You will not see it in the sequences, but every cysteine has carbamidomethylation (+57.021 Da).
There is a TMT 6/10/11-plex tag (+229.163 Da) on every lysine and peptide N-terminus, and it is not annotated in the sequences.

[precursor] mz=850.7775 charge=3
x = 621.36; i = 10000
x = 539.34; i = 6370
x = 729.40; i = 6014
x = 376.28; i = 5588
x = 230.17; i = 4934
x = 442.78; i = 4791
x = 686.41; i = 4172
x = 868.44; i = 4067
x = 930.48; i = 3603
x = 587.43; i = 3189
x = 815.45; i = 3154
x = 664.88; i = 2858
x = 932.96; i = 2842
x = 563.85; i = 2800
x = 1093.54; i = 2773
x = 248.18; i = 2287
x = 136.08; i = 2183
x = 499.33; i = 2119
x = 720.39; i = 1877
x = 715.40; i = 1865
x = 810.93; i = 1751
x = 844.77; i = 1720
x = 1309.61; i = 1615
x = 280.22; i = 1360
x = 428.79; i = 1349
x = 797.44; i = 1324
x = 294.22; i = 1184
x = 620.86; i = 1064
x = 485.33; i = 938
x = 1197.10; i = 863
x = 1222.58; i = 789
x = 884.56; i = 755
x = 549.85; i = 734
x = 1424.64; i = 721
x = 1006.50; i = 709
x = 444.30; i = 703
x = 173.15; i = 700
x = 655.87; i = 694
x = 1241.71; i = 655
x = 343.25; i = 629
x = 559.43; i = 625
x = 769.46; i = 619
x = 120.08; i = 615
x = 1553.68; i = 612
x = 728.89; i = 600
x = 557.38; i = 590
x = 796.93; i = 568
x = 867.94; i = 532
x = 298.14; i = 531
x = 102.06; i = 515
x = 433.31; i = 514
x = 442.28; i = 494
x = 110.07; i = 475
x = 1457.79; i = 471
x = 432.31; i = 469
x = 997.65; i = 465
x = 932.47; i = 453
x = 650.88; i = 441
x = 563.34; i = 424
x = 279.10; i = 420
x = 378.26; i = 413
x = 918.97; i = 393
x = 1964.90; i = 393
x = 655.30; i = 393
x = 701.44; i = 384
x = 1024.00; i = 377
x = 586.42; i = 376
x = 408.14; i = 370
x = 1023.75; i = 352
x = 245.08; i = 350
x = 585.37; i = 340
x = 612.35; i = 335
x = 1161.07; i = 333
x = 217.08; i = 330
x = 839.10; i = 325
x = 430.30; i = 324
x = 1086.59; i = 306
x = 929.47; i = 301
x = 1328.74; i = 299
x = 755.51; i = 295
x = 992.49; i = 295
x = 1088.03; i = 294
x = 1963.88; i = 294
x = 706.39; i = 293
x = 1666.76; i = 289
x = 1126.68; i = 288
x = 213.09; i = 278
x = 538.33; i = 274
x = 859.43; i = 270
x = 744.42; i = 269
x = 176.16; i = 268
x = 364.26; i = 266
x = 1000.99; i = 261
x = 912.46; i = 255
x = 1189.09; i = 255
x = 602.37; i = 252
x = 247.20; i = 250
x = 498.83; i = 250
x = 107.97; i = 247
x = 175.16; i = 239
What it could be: {"KPAEIEDSEYN(deam)EFYK": "99%"}
Error: -1.5 ppm; Share of listed intensity explained: 78%; Bonds covered: 13 of 14; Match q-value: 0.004; Protein: Heat shock protein 83 (HSP90, A0AAF0YZZ3); Residues the ladder does not order: P2-A3
Peak identities: 102.06 (imm. E) | 120.08 (imm. F) | 136.08 (imm. Y) | 217.08 (SE internal) | 230.17 (intact tag) | 245.08 (ED internal) | 279.10 (YN(deam) internal) | 294.22 (b1++) | 298.14 (PAE internal) | 376.28 (y1) | 378.26 (b3++) | 408.14 (EYN(deam) internal) | 442.78 (b4++) | 499.33 (b5++) | 539.34 (y2) | 559.43 (a1) | 563.85 (b6++) | 587.43 (b1) | 612.35 (b7-H2O++) | 621.36 (b7++) | 655.30 (PAEIED internal) | 655.87 (b8-H2O++) | 664.88 (b8++) | 686.41 (y3) | 720.39 (b9-H2O++) | 729.40 (b9++) | 755.51 (b3) | 797.44 (y4-H2O) | 810.93 (b10++) | 815.45 (y4) | 844.77 (precursor-H2O+++) | 859.43 (b11-H2O++) | 868.44 (b11++) | 884.56 (b4) | 912.46 (y5-H2O) | 930.48 (y5) | 932.96 (b12++) | 997.65 (b5) | 1006.50 (b13++) | 1088.03 (b14++) | 1093.54 (y6) | 1126.68 (b6) | 1222.58 (y7) | 1241.71 (b7) | 1309.61 (y8) | 1328.74 (b8) | 1424.64 (y9) | 1457.79 (b9) | 1553.68 (y10) | 1666.76 (y11)

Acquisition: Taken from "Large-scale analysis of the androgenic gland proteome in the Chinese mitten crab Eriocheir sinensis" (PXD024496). Sample organism: Eriocheir sinensis. Conditions of this sample: material: androgenic gland. The digestion used trypsin. The measurements used Q Exactive HF as the mass spectrometer and HCD for fragmentation.